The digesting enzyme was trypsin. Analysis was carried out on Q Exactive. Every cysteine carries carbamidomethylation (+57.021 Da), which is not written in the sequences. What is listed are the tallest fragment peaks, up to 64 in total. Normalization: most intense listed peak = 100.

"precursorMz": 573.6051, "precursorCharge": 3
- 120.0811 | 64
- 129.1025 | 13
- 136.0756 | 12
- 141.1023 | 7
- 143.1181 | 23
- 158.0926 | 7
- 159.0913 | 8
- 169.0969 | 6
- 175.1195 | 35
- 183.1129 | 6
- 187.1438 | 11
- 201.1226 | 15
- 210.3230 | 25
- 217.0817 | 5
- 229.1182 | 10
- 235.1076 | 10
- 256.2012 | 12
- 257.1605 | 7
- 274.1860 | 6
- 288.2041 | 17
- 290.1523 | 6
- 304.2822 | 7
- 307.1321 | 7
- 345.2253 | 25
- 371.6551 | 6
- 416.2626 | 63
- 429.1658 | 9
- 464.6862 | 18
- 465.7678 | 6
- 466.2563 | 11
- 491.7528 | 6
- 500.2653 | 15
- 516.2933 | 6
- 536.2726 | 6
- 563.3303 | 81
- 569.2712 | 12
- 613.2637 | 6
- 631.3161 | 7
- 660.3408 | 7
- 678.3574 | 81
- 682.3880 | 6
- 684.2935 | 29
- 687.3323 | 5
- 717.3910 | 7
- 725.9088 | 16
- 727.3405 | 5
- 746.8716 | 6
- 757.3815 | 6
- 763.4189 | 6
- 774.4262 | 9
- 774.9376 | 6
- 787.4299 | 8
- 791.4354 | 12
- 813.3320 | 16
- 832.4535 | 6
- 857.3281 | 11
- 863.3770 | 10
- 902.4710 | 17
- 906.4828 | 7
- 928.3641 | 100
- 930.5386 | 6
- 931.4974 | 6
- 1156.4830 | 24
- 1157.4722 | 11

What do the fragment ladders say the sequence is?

Precursor: m/z 573.6051; charge: 3+; neutral mass: 1717.793 Da.

y-ion ladder, read starting at the C-terminus, from H2O plus a proton (19.018):
y1 175.1195: +156.1017 = R
y2 274.1860: +99.0665 = V
y3 345.2253: +71.0393 = A
y4 416.2626: +71.0373 = A
y5 563.3303: +147.0677 = F
y6 678.3574: +115.0271 = D
y7 791.4354: +113.0780 = L/I
Difference between MH+ and the last y ion: 927.37 = a stretch of undetermined residues

b-ion series, N-terminus onward, starting at 1.007 (a proton):
b2 169.0969: +168.0896 = a gap consistent with A + P
b? 569.2712: +400.1743 = a stretch of undetermined residues
b? 684.2935: +115.0223 = D
b? 813.3320: +129.0385 = E
b? 928.3641: +115.0321 = D
b? 1156.4830: +228.1189 = a gap consistent with D + L/I, or E + V

Reading, N- to C-terminus: <gap 168.0896><gap 400.1743>DEDLDFAAVR (unresolved stretches are given as masses). Mass does not tell L from I, so L stands for either.

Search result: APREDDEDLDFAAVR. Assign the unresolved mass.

- AP: calculated 168.090, observed 168.0896
- RED: calculated 400.171, observed 400.1743
Calculated mass 1717.791 Da; observed 1717.793 Da.

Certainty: very high, 99%
Peak identities:
| m/z | ion |
|---|---|
| 175.1195 | y(1) |
| 274.1860 | y(2) |
| 345.2253 | y(3) |
| 416.2626 | y(4) |
| 563.3303 | y(5) |
| 678.3574 | y(6) |
| 791.4354 | y(7) |
| 906.4828 | y(8) |
| 169.0969 | b(2) |
| 569.2712 | b(5) |
| 684.2935 | b(6) |
| 813.3320 | b(7) |
| 928.3641 | b(8) |
| 464.6862 | b(8)²⁺ |
| 1156.4830 | b(10) |
| 158.0926 | y(1)-NH3 |
| 257.1605 | y(2)-NH3 |
| 660.3408 | y(6)-H2O |
| 774.4262 | y(7)-NH3 |
| 141.1023 | a(2) |
| 201.1226 | DL-CO internal |
| 229.1182 | DL internal |
| 290.1523 | FAA internal |
| 120.0811 | imm. F |